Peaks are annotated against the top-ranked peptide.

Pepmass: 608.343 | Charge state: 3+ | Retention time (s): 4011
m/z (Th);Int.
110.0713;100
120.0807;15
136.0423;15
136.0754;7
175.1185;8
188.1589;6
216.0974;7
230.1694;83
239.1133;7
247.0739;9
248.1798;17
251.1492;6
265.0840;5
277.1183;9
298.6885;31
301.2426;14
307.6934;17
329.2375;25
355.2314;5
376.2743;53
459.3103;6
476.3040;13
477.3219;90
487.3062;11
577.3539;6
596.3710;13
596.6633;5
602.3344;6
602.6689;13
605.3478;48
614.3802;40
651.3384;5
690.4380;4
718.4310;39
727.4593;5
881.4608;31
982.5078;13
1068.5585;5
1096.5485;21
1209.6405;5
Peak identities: y1 at 376.27; y2 at 477.32; y3 at 614.38; y3^2 at 307.69; y4 at 727.46; b1 at 329.24; b2 at 476.30; b3 at 605.35; b4 at 718.43; b5 at 881.46; b6 at 982.51; b7 at 1096.55; b8 at 1209.64; y2-18 at 459.31; y3-18 at 596.37; y3-18^2 at 298.69; y4-18^2 at 355.23; a1 at 301.24; a3 at 577.35; a4 at 690.44; a7 at 1068.56; precursor-18^3 at 602.33; precursor-17^3 at 602.67; int TN at 216.10; int HT at 239.11; int M(+31.99)T-18 at 247.07; int LH at 251.15; int M(+31.99)T at 265.08; int FE at 277.12; imm(H) at 110.07; imm(F) at 120.08; whole tag at 230.17
ID: (+229.16)-VFELM(+31.99)TNLHTK(+229.16)
Confidence: 90%
Bond coverage: 10 of 10 | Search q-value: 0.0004 | Protein match: Proteasome activator complex subunit 1 (Psme1, P97371) | Position in protein: 156-166 | Organism: Mus musculus | Neutral mass: 1822.007 Da | Order taken from the database: none

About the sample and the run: The sample was taken from Mus musculus. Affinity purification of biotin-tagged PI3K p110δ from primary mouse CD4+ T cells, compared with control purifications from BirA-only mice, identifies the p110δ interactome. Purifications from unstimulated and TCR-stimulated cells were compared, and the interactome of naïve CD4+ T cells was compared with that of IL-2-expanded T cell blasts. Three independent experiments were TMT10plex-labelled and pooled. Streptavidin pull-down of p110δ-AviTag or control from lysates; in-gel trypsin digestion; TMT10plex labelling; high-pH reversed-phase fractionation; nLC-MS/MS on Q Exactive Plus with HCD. The sample: material: CD4+ T cell blasts; extract: streptavidin affinity purification; mixed: p110δ-AviTag vs control pull-down, unstimulated vs TCR-stimulated. Digestion enzyme: trypsin. Which instrument and fragmentation? Q Exactive Plus and HCD.